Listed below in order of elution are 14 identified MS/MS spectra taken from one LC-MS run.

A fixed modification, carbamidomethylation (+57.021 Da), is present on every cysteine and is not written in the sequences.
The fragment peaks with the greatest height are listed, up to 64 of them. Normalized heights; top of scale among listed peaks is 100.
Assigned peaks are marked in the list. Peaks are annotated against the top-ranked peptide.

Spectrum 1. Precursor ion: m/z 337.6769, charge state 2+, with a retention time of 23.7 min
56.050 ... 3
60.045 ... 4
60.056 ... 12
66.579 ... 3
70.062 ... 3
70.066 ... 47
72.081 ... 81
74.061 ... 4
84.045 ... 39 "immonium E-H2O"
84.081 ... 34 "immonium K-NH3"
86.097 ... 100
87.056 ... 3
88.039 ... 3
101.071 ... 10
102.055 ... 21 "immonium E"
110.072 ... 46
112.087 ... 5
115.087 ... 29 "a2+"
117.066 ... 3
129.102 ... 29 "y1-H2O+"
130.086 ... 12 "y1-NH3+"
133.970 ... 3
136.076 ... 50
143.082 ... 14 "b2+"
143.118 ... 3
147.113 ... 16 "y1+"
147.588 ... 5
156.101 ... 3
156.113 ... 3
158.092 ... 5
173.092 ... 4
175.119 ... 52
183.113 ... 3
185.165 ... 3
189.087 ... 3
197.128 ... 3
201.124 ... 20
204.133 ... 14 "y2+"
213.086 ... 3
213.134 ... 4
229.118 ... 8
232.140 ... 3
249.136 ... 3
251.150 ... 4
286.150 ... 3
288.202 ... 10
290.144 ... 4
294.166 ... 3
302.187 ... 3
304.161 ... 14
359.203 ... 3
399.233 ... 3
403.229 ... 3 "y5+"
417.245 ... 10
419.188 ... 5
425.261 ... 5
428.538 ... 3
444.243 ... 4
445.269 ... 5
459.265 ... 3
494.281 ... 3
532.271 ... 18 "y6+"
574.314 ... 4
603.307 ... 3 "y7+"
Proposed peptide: AAEAAGGK [90%]

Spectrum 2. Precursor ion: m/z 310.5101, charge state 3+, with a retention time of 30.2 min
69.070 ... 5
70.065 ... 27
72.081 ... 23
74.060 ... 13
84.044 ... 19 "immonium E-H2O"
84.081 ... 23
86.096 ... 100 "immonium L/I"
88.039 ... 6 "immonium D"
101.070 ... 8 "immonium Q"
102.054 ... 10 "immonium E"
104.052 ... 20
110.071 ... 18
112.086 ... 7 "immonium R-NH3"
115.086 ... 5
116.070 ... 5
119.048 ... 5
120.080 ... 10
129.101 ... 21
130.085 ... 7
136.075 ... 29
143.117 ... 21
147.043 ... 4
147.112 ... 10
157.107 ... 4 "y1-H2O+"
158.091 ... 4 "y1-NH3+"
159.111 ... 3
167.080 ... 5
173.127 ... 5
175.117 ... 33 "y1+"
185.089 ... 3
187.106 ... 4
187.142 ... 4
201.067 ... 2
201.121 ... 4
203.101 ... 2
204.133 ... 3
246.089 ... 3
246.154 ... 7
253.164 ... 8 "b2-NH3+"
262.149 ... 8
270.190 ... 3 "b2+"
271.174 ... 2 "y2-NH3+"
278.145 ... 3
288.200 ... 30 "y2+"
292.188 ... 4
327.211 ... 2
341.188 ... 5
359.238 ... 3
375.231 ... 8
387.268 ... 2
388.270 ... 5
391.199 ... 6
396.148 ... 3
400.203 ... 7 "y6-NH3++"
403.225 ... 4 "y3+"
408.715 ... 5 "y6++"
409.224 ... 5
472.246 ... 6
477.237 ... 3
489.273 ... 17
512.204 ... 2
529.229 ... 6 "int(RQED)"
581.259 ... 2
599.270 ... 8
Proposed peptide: IRQEDLR [85%]

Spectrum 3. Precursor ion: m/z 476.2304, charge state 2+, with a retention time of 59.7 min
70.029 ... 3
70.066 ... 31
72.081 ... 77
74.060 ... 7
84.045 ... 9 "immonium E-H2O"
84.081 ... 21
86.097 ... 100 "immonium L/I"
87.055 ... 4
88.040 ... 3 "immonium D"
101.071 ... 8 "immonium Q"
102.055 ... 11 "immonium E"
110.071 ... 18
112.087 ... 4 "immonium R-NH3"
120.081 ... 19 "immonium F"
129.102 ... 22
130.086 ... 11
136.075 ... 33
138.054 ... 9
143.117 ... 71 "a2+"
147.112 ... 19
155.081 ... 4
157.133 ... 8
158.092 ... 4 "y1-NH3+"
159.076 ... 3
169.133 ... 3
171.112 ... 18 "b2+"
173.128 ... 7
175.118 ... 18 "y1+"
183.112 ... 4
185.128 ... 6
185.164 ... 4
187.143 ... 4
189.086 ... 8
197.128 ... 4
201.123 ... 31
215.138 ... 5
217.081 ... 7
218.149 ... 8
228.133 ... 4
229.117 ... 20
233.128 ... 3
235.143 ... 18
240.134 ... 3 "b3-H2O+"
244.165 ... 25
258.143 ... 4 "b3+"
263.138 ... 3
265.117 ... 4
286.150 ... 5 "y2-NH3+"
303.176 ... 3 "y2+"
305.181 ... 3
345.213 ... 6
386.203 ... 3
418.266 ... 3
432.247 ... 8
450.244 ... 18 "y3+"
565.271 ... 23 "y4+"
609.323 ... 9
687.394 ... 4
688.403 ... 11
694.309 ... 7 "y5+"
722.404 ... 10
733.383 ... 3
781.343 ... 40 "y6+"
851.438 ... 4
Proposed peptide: GLSEDFQR [99%]

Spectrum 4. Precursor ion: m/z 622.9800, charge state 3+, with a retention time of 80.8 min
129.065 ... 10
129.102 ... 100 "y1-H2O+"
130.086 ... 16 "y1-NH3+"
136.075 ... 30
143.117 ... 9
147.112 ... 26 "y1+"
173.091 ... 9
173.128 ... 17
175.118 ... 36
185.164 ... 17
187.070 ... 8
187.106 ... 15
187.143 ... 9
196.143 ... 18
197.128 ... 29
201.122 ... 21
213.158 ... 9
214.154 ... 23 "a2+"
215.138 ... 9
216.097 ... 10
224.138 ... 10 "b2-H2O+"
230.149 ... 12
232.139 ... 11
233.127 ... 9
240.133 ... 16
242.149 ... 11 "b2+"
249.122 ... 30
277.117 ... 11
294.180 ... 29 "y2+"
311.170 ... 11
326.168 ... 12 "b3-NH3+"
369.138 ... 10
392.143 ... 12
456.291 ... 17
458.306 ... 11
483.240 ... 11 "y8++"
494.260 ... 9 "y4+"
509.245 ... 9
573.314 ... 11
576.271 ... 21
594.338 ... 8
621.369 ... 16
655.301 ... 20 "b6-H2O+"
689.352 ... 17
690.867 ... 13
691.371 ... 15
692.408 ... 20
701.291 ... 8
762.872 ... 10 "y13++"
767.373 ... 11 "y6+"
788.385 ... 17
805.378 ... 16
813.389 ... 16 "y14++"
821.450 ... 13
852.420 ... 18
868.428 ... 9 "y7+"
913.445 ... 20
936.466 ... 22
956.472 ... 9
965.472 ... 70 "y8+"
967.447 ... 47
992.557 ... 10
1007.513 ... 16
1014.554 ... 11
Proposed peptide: QLTSQDTKPTCLAEFK [99%]

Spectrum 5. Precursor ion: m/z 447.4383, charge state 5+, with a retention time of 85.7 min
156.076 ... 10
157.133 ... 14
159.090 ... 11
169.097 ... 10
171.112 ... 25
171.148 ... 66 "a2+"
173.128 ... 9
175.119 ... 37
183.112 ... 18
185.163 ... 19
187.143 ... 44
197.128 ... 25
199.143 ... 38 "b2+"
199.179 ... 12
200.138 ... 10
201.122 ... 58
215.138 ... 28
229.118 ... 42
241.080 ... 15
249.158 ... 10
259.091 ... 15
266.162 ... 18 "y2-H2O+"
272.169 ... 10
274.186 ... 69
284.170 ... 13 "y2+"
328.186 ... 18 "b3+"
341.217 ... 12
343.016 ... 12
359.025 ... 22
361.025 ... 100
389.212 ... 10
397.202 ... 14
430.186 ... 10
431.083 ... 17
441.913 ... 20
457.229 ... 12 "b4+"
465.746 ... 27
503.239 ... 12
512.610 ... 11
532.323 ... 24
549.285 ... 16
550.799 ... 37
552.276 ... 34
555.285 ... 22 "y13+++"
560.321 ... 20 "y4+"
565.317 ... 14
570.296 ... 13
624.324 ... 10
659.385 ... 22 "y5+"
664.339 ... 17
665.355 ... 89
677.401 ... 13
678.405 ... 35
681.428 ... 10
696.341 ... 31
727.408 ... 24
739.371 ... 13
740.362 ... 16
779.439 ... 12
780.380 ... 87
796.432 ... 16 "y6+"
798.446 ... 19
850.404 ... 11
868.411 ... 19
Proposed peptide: VVEELEDRPELQHVYLHK [90%]

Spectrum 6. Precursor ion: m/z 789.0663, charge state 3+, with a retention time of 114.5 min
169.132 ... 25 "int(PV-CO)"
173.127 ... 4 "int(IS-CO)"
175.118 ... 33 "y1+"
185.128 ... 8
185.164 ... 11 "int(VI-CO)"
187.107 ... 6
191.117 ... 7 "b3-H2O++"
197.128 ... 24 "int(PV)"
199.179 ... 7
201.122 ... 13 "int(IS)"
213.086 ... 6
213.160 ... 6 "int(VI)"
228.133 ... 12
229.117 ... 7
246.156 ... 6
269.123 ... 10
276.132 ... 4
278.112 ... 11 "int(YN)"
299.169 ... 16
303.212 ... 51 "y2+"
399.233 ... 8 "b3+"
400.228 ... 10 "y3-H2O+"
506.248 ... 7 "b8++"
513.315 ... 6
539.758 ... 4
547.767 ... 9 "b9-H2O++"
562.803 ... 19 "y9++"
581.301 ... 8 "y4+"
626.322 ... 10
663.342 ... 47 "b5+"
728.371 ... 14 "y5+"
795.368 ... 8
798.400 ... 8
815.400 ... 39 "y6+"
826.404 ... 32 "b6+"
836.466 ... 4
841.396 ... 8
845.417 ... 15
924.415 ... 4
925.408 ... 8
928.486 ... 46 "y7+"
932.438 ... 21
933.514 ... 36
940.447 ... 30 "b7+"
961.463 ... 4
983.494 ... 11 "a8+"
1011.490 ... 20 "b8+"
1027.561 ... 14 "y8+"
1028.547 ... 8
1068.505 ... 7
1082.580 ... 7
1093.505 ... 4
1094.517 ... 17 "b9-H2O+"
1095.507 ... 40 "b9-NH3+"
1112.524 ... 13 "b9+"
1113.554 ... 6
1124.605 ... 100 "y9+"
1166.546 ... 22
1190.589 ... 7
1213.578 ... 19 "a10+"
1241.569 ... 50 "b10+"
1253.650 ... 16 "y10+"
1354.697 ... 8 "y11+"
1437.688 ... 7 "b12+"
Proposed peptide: RLETYYNATEPVISFYDKR [99%]

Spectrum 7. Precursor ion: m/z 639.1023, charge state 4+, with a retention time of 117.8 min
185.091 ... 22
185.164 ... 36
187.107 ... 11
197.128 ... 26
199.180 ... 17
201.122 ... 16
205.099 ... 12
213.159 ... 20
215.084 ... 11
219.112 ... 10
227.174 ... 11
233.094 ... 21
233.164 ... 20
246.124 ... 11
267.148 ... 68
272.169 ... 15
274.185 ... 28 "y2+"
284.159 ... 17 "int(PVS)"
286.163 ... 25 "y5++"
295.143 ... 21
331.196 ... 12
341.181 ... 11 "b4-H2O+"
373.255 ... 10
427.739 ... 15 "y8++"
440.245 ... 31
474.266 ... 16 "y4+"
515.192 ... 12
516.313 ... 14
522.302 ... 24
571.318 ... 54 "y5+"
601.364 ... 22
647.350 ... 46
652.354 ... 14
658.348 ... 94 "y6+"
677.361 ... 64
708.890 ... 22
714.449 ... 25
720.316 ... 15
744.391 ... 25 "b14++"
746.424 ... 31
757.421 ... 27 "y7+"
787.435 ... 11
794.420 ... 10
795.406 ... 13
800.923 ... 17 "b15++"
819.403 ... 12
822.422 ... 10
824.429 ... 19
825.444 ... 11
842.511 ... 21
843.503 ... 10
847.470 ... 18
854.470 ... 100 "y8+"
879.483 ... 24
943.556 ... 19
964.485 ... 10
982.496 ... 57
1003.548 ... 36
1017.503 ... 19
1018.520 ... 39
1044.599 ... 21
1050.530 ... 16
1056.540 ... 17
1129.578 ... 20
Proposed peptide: IGTSPLKEDKEAFAIVPVSPAEVR [90%]

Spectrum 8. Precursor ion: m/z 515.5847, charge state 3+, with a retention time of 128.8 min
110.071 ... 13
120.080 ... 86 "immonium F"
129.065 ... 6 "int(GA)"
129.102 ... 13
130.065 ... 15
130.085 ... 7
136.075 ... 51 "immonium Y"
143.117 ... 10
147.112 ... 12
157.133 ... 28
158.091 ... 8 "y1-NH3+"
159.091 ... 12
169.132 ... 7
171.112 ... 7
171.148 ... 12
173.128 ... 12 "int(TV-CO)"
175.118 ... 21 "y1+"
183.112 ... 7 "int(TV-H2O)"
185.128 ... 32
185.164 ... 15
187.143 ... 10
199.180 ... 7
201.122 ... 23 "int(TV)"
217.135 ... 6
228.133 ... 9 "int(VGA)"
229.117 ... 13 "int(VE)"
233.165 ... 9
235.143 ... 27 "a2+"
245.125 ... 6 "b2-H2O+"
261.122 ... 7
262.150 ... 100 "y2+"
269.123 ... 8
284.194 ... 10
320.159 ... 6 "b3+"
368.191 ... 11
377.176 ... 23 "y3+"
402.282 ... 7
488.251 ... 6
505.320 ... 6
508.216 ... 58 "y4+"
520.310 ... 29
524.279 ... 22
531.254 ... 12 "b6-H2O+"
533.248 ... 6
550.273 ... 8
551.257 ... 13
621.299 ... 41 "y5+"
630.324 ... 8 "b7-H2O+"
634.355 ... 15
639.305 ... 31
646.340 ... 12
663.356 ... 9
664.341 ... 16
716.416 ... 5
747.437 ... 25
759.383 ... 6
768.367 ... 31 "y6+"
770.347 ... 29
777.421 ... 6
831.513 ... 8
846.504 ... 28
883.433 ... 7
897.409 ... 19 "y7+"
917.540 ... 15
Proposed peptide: YVGAGTVEFIMDSR [99%]

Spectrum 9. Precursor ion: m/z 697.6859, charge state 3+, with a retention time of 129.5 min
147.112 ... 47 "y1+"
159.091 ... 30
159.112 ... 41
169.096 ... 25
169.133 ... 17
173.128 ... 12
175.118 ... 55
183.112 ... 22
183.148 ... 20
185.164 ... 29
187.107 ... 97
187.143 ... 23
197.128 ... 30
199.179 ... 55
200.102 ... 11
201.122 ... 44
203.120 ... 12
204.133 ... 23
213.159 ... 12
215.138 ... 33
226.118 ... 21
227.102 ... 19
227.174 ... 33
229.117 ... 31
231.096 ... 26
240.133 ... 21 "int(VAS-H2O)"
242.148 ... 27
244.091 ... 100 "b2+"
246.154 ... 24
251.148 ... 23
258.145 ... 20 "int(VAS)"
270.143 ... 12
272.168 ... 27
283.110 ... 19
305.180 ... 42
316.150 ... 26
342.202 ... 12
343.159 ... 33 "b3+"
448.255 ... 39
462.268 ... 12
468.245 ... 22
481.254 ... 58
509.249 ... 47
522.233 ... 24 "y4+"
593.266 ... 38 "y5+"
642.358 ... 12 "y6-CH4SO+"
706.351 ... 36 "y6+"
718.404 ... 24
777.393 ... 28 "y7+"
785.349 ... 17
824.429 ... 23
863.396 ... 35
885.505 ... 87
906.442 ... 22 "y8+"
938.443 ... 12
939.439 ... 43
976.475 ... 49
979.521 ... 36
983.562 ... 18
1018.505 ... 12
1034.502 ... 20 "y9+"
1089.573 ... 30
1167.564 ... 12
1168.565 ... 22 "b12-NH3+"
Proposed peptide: DQVASLSSGVIQEALANNM(+15.99)K [90%]

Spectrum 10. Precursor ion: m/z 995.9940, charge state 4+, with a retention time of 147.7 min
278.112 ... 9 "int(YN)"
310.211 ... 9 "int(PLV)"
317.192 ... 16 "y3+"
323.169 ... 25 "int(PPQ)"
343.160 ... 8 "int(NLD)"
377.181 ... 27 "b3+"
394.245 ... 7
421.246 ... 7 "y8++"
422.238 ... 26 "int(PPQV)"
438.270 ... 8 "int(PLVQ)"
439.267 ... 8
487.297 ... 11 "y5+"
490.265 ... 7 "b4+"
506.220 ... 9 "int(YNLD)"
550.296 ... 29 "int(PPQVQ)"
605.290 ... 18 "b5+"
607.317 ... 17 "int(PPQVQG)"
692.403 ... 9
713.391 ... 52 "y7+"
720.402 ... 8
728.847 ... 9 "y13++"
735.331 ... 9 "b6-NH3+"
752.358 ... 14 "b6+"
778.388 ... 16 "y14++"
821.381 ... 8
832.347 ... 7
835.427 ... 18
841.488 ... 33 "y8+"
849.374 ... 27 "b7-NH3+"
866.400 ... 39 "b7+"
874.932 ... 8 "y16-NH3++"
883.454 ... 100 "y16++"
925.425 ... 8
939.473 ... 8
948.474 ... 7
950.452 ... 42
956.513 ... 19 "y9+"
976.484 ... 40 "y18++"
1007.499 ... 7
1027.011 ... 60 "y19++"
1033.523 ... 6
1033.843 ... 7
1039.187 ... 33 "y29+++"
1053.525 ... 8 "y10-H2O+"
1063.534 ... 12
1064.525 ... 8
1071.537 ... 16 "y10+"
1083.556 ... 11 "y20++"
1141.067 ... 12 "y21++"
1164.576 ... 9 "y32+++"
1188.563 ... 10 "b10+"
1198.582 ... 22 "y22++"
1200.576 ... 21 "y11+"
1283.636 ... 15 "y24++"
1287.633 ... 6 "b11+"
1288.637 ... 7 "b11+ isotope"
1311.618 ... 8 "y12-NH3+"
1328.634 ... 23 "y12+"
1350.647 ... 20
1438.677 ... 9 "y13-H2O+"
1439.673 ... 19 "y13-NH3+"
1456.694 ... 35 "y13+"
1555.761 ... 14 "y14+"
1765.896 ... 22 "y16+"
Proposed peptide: VYNLDFNPPQVQGIDDITGEPLVQQEDDKPEAVAAR [99%]

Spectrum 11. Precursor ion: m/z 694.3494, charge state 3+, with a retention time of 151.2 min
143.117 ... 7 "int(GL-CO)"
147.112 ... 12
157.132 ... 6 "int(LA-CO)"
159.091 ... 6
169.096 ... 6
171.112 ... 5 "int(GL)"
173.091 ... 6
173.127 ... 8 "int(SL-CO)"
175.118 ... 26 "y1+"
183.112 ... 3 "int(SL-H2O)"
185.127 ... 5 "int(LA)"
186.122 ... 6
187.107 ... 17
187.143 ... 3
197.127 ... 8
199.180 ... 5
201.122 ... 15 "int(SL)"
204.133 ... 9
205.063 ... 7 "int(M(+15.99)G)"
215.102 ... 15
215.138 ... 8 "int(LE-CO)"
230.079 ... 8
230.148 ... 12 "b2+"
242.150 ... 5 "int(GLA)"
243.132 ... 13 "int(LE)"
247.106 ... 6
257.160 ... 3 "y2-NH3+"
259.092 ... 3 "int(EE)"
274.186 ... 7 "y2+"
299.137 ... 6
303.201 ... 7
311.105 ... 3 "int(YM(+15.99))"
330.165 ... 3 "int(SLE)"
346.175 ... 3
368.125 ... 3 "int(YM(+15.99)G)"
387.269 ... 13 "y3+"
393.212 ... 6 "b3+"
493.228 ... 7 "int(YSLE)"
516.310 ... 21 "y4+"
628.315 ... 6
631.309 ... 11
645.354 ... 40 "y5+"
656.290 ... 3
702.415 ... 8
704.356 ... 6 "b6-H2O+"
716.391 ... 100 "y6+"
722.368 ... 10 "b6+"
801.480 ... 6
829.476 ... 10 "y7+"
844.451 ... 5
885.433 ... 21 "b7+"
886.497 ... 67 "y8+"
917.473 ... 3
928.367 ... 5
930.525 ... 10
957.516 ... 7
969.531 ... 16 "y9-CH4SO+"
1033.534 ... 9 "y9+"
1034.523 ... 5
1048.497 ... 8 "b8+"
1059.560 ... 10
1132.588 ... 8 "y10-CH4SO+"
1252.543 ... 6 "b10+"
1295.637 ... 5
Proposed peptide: TKYSLEYYM(+15.99)GLAEELVR [99%]

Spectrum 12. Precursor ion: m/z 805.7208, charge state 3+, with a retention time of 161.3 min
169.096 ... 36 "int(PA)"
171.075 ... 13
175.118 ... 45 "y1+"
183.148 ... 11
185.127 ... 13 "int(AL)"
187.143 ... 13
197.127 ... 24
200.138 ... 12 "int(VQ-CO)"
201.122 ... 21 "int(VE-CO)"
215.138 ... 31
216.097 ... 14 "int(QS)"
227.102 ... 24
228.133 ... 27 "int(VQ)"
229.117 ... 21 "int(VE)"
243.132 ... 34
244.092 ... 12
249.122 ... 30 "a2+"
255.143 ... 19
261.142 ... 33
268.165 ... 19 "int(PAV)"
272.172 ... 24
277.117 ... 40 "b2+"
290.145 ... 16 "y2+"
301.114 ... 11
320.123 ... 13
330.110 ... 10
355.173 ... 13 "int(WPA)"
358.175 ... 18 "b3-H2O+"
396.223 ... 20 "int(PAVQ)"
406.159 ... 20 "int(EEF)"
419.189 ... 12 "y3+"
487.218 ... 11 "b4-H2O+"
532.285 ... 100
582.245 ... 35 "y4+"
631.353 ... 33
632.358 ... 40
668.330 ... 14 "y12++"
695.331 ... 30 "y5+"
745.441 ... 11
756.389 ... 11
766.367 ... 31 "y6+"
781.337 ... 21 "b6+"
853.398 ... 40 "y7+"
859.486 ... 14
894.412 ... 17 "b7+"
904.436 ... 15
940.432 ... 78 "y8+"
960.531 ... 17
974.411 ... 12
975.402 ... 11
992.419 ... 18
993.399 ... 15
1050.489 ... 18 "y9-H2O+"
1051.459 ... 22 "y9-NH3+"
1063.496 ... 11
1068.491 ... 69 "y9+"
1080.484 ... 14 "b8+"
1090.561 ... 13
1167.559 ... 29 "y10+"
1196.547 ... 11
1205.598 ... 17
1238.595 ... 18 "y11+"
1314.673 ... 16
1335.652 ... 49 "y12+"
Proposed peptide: EFVEEFIWPAVQSSALYEDR [99%]

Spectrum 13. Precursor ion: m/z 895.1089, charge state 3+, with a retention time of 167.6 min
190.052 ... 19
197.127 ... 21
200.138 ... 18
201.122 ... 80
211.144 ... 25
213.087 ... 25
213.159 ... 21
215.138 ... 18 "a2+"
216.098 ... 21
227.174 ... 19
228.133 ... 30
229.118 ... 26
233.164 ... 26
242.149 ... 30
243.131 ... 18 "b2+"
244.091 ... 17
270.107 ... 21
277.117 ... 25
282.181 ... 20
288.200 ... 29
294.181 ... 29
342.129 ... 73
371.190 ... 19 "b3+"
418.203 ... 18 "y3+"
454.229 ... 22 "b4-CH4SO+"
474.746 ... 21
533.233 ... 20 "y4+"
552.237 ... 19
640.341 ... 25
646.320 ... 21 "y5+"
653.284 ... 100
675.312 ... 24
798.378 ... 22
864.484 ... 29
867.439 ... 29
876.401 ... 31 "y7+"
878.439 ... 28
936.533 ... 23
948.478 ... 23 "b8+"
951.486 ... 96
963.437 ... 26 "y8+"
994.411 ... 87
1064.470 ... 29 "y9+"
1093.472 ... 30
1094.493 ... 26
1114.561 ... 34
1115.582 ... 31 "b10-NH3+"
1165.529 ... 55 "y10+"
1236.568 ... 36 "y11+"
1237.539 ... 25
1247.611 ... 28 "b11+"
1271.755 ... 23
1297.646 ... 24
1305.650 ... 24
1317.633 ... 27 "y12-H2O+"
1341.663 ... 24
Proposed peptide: LEQM(+15.99)FLVALADTVATTSTELDENR [99%]

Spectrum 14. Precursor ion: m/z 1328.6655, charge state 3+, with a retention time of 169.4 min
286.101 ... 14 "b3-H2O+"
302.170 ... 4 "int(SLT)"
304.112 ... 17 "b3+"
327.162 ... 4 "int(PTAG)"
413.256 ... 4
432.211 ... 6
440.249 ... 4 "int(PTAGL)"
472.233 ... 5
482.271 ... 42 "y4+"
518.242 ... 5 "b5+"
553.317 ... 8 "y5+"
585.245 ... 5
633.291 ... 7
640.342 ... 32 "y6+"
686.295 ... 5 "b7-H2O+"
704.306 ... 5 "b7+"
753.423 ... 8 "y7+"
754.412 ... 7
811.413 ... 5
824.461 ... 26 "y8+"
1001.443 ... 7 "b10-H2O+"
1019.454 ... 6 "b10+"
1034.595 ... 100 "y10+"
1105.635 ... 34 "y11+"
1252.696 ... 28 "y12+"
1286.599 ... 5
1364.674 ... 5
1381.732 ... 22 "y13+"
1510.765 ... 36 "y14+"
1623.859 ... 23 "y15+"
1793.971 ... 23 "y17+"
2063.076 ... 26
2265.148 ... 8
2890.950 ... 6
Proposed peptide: TDSLTGEDSLLDCSLLSNPTAGLLEEFAPIALSAPTHK [90%]

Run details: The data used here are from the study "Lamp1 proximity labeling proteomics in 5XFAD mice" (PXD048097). This sample is of Mus musculus origin. Sample details: treatment: proximity labeling with Lamp1 bait. Enzyme: trypsin. MS/MS on Q Exactive, fragmentation by HCD.